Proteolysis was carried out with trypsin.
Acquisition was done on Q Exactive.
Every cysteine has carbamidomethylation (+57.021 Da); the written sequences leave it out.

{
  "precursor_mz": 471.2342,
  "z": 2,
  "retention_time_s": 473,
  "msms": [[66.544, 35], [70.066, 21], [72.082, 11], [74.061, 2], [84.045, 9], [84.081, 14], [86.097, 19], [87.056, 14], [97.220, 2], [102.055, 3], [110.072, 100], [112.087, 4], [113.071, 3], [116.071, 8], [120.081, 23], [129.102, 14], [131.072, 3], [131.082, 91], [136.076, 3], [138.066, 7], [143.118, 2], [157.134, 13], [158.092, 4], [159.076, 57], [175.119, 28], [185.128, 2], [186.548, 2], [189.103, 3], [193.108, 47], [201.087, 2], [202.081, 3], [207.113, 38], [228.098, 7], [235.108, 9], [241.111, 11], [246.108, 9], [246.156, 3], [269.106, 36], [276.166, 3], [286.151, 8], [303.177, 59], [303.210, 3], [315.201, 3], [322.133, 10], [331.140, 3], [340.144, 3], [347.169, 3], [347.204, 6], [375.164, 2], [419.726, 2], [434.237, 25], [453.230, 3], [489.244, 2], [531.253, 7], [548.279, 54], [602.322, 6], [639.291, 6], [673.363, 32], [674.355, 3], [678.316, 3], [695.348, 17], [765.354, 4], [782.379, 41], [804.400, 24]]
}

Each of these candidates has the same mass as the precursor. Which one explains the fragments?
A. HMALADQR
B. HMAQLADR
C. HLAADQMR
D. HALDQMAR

Answer A: HMALADQR. Matched b and y ions: 10 for A, 6 for B, 2 for C and 3 for D.

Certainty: 0.99
Interpreted peaks: 84.045 Q-17 immonium | 86.097 L/I immonium | 110.072 H immonium | 112.087 R-17 immonium | 158.092 y1-17 | 175.119 y1 | 241.111 a2 | 269.106 b2 | 286.151 y2-17 | 303.177 y2 | 322.133 b3-18 | 340.144 b3 | 453.230 b4 | 489.244 y4 | 602.322 y5 | 639.291 b6 | 673.363 y6 | 804.400 y7